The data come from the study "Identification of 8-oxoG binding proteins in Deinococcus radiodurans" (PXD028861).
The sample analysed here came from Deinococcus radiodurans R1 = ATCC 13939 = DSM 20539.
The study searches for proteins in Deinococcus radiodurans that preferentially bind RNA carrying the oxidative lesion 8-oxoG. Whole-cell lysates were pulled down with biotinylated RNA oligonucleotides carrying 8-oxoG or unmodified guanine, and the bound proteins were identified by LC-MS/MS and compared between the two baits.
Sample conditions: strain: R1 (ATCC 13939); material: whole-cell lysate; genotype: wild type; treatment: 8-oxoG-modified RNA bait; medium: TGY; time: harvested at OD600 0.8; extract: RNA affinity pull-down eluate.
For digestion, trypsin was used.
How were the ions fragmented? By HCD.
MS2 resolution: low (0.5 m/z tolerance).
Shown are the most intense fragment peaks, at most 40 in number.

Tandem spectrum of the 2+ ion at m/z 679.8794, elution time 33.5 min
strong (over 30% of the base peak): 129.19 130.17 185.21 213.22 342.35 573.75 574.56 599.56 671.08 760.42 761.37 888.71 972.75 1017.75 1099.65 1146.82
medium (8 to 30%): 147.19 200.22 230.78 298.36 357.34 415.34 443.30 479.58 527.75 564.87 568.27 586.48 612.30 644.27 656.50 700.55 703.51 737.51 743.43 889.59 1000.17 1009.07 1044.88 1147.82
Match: VLEEKGEVTNIK
Estimated probability: 99%
Not ruled out: n/a
PTMs: none
Formula: C59H103N15O21
Theoretical neutral mass: 1357.7453 Da
Precursor mass error: -0.8 ppm
Share of listed intensity explained: 68%
Cleavages seen: 7 of 11
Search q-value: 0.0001
Protein match: DNA-directed RNA polymerase subunit beta' (rpoC, Q9RVW0)
Measured neutral mass: 1357.744 Da
Peak identities: 147.19 [y1], 703.51 [y6], 760.42 [y7], 888.71 [y8], 1017.75 [y9], 1146.82 [y10], 573.75 [y10^2], 213.22 [b2], 342.35 [b3], 599.56 [b5], 656.50 [b6], 1099.65 [b10], 129.19 [y1-18], 357.34 [y3-17], 743.43 [y7-17], 185.21 [a2], 443.30 [a4], 671.08 [parent-18^2], 761.37 [y7+i], 889.59 [y8+i], 1147.82 [y10+i]